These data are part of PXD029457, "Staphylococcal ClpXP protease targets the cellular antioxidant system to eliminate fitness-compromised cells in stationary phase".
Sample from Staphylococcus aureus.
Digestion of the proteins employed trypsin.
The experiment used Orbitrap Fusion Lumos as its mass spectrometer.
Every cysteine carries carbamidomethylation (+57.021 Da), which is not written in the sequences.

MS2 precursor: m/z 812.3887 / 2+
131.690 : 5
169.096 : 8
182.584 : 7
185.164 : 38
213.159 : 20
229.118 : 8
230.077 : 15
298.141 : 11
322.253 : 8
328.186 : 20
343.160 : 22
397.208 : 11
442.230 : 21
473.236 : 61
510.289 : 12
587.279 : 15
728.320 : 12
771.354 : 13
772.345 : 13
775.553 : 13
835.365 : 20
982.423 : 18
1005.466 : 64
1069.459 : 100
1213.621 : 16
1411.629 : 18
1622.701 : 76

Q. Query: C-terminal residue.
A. Lysine, symbol K.

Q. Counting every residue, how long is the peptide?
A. Peptide length = 14 residues.

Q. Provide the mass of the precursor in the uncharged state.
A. Computed: 1622.763 Da. Method: (m/z − 1.00728) × 2.

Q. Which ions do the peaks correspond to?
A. a2 (185.164), b2 (213.159), internal LD (229.118), internal DN (230.077), b3 (328.186), internal LDN (343.160), b4 (442.230), y4 (473.236), y5 (587.279), y7 (835.365), y8 (982.423), y9-CH4SO (1005.466), y9 (1069.459), y12 (1411.629)

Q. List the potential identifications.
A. VLDNISFTM(ox)NPNDK
Confidence in the match: 0.99
Not ruled out: none close

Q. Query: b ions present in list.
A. b2, b3 and b4.

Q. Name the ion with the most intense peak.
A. m/z 1069.459, ion y9, the last 9 residues (SFTMNPNDK), charge 1+.

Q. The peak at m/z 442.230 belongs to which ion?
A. Ion: b4. m/z: 442.230. Corresponds to the first 4 residues (VLDN), charge 1+.